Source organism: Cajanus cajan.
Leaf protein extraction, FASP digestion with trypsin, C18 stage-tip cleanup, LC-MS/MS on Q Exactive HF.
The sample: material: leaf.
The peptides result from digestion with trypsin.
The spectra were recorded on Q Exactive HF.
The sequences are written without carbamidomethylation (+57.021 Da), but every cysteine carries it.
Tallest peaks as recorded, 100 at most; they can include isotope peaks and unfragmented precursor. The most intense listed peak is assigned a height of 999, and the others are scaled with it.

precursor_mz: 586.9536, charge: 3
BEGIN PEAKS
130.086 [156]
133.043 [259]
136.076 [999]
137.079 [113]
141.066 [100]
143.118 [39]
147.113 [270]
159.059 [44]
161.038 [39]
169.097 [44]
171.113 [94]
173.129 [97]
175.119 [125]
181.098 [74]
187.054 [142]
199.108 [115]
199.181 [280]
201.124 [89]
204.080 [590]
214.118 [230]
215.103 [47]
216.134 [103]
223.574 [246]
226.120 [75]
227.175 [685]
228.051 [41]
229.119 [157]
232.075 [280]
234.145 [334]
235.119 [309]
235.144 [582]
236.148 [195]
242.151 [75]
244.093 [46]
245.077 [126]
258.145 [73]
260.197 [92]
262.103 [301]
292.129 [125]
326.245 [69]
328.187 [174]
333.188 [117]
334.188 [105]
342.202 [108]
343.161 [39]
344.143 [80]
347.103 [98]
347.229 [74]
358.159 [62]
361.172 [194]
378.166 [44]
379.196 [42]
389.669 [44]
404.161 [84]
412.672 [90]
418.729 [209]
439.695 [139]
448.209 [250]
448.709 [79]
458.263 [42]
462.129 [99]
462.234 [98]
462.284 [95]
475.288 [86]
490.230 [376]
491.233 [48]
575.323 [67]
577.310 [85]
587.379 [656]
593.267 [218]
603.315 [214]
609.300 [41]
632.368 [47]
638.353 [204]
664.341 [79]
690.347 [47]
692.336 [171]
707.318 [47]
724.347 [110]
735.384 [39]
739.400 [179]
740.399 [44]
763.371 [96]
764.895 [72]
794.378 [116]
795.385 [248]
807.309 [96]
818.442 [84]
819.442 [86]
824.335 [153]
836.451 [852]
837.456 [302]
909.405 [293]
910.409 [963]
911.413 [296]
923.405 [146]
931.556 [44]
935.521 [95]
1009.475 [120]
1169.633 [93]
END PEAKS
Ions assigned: y1-NH3 (130.086), a1 (133.043), immonium Y (136.076), immonium Y isotope (137.079), y1 (147.113), a2 (204.080), y2-H2O (216.134), b2 (232.075), y2 (234.145), internal PHV (334.188), b6^2 (344.143), b3 (347.103), y3 (347.229), b7-NH3^2 (404.161), b7^2 (412.672), y7^2 (418.729), y4-NH3 (458.263), b4 (462.129), internal KPHV (462.284), y4 (475.288), internal PTYQ (490.230), internal PTYQ isotope (491.233), internal PTYQI (603.315), y5 (638.353), internal PTYQIS (690.347), y6 (739.400), y6 isotope (740.399), b7-NH3 (807.309), y7-H2O (818.442), y7-H2O isotope (819.442), b7 (824.335), y7 (836.451), y7 isotope (837.456), b8 (923.405), y8 (935.521), y10 (1169.633)
Sequences that fit: {"CADDKPHVPTYQISK": 0.99}
Chemical formula: C76H119N21O25S; Precursor mass error: -1.0 ppm; Intensity explained: 42%; Backbone bonds with an ion: 13 of 14; Source protein: Dihydroflavonol-4-reductase (KK1_001454, A0A151SKC4); Protein positions: 279-293